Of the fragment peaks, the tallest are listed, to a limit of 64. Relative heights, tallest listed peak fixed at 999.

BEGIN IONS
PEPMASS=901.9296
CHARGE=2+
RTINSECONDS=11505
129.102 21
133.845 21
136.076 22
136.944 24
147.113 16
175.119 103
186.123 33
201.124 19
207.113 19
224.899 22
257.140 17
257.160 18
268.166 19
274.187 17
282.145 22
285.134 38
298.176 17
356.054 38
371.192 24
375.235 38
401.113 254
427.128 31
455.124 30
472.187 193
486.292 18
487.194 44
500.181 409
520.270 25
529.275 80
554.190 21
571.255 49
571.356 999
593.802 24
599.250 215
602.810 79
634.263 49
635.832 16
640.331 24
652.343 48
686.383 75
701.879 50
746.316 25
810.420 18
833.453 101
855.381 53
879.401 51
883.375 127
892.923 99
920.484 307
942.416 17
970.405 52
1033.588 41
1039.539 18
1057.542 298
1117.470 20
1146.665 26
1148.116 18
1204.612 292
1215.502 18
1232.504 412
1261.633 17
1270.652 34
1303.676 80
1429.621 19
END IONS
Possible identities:
  C(+125.05)GDVVFHSFDPVTVR (99%)
Modified residues: N-ethylmaleimide on C1
Calculated mass: 1801.8458 Da
Cleavages seen: 11 of 14
Order not fixed by the main ion series: C1-D3, P11-V12
Interpreted peaks: 571.356 y5, 1232.504 b10, 500.181 b4, 920.484 y8, 1057.542 y9, 1204.612 y10, 401.113 b3, 599.250 b5, 472.187 a4, 883.375 b7, 175.119 y1, 833.453 y7, 892.923 prec-18^2+, 1303.676 y11, 529.275 y9^2+, 602.810 y10^2+, 686.383 y6, 855.381 a7, 970.405 b8, 701.879 y12^2+, 571.255 a5, 652.343 y11^2+, 487.194 internal-HSFD, 285.134 internal-FH, 375.235 y3, 746.316 b6, 520.270 y9-18^2+, 371.192 internal-GDVV, 593.802 y10-18^2+, 1117.470 b9, 201.124 internal-VT, 257.160 y2-17, 1039.539 y9-18, 274.187 y2, 942.416 a8, 298.176 internal-PVT, 257.140 internal-FH-28

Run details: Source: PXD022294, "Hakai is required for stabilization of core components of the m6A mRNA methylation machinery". Origin (species): Drosophila melanogaster. The digestion used trypsin. How were the spectra acquired? On Q Exactive Plus, using HCD.